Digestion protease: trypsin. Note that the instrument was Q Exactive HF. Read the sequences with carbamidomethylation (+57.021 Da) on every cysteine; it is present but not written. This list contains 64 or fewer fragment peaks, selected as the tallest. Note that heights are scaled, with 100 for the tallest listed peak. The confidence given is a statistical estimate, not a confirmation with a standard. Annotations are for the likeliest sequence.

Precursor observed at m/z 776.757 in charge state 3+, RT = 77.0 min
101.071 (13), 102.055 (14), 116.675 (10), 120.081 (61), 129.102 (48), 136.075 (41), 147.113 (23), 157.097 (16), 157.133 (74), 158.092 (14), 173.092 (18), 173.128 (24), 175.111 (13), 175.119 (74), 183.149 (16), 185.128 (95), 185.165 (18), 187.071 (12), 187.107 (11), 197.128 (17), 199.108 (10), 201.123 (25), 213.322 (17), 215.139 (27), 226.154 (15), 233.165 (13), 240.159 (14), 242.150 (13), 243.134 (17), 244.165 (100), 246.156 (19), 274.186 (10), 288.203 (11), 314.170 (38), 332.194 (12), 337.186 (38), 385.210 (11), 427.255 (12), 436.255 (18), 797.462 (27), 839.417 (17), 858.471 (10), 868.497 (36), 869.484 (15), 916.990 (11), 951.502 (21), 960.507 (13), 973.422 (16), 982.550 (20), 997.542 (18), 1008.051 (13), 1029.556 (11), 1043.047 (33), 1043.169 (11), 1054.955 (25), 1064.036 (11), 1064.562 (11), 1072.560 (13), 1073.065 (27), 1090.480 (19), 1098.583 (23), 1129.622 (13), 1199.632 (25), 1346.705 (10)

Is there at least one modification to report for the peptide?
None.

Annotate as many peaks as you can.
y1 +K 147.113 | y2 +P 244.165 | y8 797.462 | y9 +A 868.497 | y10 +E 997.542 | y11 +T 1098.583 | y12 +T 1199.632 | y13 +F 1346.705 | y16 2+ +KQL 858.471 | y18 2+ +AD 951.502 | y19 2+ +L 1008.051 | y20 2+ +E 1072.560 | b2 +AL 185.128 | b3 +E 314.170 | b4 +L 427.255 | b8 869.484 | b9 +L 982.550 | b10 +F 1129.622 | b20 2+ 1043.047 | y1-H2O 129.102 | y2-H2O 226.154 | a2 157.133 | internal GV 157.097 | internal AD 187.071 | internal VP 197.128 | internal LE-CO 215.139 | internal QL 242.150 | internal LE 243.134 | imm Q 101.071 | imm E 102.055 | imm F 120.081 | y20 2+ iso1 1073.065

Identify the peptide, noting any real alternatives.
#1 ALELADKQLFTTEAGSRPGVPK [99%]